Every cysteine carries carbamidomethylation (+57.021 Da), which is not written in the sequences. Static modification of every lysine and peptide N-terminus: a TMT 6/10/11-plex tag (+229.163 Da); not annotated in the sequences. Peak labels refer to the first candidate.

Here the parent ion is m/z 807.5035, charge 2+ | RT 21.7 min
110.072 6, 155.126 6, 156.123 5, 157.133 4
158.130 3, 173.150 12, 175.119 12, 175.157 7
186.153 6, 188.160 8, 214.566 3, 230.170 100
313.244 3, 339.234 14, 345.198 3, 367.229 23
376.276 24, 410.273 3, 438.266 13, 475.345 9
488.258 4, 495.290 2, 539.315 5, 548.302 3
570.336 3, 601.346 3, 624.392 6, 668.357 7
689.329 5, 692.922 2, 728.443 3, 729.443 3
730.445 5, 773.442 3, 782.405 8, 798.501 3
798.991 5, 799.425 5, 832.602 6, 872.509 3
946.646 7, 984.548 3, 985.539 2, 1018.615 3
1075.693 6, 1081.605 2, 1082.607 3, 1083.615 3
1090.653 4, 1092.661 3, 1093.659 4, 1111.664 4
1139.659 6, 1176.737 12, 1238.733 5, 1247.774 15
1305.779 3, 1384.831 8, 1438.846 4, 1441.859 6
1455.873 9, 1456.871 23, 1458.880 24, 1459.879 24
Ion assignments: 376.276: y1 +K, 475.345: y2 +V, 832.602: y3 +K, 946.646: y4 +N, 1075.693: y5 +E, 1176.737: y6 +T, 1247.774: y7 +A, 624.392: y7^2, 367.229: b1 +H, 438.266: b2 +A, 539.315: b3 +T, 668.357: b4 +E, 782.405: b5 +N, 1139.659: b6 +K, 570.336: b6^2, 1238.733: b7 +V, 339.234: a1, 410.273: a2, 1111.664: a6, 798.501: p-H2O^2, 798.991: p-NH3^2, 110.072: imm. H, 230.170: intact tag
ID: HATENKVK 0.99
PTMs: only the fixed ones | Matched intensity: 54% | Cleavages seen: 7 of 7 | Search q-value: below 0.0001 | Neutral mass: 1612.992 Da

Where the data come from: The biological material was derived from Mus musculus. Digestion: trypsin. The measurements were made on Q Exactive HF.